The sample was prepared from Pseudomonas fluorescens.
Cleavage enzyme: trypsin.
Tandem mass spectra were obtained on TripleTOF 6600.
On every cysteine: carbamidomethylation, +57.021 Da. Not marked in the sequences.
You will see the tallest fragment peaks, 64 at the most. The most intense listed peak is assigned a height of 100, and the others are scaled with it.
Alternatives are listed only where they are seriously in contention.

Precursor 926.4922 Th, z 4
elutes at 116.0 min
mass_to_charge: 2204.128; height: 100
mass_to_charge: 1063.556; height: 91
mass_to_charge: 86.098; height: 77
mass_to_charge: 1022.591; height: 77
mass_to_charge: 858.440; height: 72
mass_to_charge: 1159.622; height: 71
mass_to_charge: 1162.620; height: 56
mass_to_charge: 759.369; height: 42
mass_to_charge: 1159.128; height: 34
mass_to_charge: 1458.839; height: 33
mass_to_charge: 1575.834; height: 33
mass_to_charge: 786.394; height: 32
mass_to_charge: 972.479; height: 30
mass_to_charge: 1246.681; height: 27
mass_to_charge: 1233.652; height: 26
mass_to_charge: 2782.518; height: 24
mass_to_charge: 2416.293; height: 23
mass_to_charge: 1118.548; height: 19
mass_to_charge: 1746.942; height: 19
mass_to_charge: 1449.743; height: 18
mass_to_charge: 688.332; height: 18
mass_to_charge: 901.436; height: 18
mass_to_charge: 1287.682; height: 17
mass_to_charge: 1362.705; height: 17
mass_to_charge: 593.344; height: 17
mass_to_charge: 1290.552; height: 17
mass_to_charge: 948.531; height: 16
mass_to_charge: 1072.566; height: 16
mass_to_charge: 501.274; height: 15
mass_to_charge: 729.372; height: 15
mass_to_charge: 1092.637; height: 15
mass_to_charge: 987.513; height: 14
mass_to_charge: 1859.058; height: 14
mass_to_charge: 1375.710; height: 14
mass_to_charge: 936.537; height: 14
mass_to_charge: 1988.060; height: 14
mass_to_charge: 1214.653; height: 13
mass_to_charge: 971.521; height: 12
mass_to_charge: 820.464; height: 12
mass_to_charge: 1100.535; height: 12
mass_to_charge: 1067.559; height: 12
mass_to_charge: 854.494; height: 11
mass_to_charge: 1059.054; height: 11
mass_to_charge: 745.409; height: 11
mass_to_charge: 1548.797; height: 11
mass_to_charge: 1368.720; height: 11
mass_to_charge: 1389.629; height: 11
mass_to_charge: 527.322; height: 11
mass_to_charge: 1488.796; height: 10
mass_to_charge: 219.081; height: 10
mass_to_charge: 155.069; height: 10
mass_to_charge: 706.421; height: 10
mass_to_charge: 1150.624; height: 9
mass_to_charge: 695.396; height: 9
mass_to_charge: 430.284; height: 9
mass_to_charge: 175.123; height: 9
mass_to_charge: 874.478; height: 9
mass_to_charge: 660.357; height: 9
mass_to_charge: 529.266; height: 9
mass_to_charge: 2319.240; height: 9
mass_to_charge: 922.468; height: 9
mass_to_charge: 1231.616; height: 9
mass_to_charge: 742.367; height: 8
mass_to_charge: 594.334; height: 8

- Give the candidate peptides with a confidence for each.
  AM[+15.9949]LQDIAVLTGGTVISEEIGLSLESATLENLGSAKR (confidence 0.99)

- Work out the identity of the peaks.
  * 2204.13 = y21
* 86.10 = Imm-L/I
* 858.44 = b8
* 1159.62 = y11
* 759.37 = b7
* 1159.13 = y22^2
* 1575.83 = y15
* 1246.68 = y12
* 2416.29 = y23
* 688.33 = b6
* 1287.68 = b13
* 1072.57 = b10
* 501.27 = y5-NH3
* 1375.71 = y13
* 1988.06 = y19
* 971.52 = b9
* 1059.05 = y20^2
* 1368.72 = b14-H2O
* 1488.80 = y14
* 219.08 = b2
* 1150.62 = y22-NH3^2
* 874.48 = y8
Probably mixed in: LNNM[+15.9949]SLTDVLIVSEAVDQNLYLAAR, 3+, precursor 926.81. Ions: y6 706.42, y7 820.46, y8 948.53, y9 1063.56, y10 1162.62, y11 1233.65, y12 1362.71, y14 1548.80